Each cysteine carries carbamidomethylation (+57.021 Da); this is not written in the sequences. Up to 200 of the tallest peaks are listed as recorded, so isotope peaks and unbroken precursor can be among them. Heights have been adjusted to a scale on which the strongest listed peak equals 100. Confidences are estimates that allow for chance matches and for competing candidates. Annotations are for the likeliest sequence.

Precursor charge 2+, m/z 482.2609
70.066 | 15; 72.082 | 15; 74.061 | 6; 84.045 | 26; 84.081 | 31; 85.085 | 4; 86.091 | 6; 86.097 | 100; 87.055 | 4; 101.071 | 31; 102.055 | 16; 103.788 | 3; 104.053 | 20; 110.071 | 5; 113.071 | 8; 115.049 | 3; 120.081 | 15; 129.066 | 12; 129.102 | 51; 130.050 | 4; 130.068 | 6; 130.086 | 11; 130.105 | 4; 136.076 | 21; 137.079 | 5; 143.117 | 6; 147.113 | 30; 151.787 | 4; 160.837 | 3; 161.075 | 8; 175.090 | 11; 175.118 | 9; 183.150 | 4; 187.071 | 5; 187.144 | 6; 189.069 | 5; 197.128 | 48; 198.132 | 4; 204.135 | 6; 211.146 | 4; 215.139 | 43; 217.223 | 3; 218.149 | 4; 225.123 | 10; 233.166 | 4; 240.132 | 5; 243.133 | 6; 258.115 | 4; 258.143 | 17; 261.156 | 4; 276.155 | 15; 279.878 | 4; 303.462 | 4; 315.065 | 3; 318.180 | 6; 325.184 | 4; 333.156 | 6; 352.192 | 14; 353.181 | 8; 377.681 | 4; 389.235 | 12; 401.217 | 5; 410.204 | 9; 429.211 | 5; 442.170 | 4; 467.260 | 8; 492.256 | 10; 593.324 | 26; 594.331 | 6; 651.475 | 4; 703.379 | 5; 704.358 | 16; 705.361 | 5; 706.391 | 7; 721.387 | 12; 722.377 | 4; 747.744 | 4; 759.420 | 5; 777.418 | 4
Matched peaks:
immonium E-H2O 84.045
immonium K-NH3 84.081
immonium K-NH3 M+1 85.085
immonium L/I 86.097
immonium Q 101.071
a1 102.055
immonium F 120.081
y1-H2O 129.102
y1-NH3 130.086
y1 147.113
a2 215.139
b2-H2O 225.123
b2 243.133
y2-H2O 258.143
y2 276.155
internal GFI 318.180
internal QGF 333.156
y6-H2O^2+ 352.192
b3-H2O 353.181
y3 389.235
b4-H2O 410.204
y5 593.324
y5 M+1 594.331
y6-H2O 703.379
y6-NH3 704.358
y6-NH3 M+1 705.361
y6 721.387
First choice: EIQGFIEK (prob. 99%)
Modifications: none
Elemental formula: C44H70N10O14
Precursor error: -0.1 ppm
Cleavages seen: 5 of 7
From protein: Germination protease (gpr, A0ABM5LZ34)
Residues: 34-41
Observed mass: 962.507 Da

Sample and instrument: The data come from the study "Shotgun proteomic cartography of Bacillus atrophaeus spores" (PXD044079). In terms of species, the sample is from Bacillus atrophaeus ATCC 9372. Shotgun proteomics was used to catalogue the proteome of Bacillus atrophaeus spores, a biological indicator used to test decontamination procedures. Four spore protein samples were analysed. Sample conditions: strain: ATCC 9372; material: spores; extract: SDS-PAGE single band, trypsin digest. Digestion was done with trypsin. Acquisition instrument: Q Exactive HF.